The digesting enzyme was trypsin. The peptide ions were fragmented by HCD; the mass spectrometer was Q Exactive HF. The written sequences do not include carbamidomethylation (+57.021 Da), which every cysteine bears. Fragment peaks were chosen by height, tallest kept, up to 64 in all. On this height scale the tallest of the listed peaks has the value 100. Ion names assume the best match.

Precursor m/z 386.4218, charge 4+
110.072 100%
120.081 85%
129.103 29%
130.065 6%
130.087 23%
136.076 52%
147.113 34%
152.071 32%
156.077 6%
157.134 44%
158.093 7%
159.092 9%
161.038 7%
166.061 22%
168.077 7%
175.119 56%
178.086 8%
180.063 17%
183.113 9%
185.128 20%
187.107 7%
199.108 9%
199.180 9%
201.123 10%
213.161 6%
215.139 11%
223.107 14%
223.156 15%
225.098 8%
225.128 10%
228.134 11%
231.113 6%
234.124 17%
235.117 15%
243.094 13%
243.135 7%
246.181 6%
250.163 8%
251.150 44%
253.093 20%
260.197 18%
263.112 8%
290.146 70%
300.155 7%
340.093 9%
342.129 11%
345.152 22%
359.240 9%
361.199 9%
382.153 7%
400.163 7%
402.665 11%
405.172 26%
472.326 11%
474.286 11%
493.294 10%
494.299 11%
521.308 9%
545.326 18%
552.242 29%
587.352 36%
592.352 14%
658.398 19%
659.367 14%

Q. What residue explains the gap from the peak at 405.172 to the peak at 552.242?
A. The match is phenylalanine (F): gap 147.070, residue mass 147.068.

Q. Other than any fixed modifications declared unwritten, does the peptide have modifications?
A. Yes. To report: deamidation on N10.

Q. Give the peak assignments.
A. y1 at 175.119, y2 at 290.146, y3 at 405.172, y4 at 552.242, y5²⁺ at 345.152, y6²⁺ at 402.665, b2 at 251.150, y1-NH3 at 158.093, a2 at 223.156, internal-PED at 342.129, internal-FDH at 400.163, imm(H) at 110.072, imm(F) at 120.081

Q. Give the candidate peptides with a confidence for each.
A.
  LHPEDFDHFN[+0.9840]DR, 99%

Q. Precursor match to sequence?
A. m/z calculated: 386.4207. Resulting error: +3.0 ppm.

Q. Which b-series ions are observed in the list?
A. b2.

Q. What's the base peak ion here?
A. The ion imm(H) accounts for m/z 110.072: the immonium ion of histidine.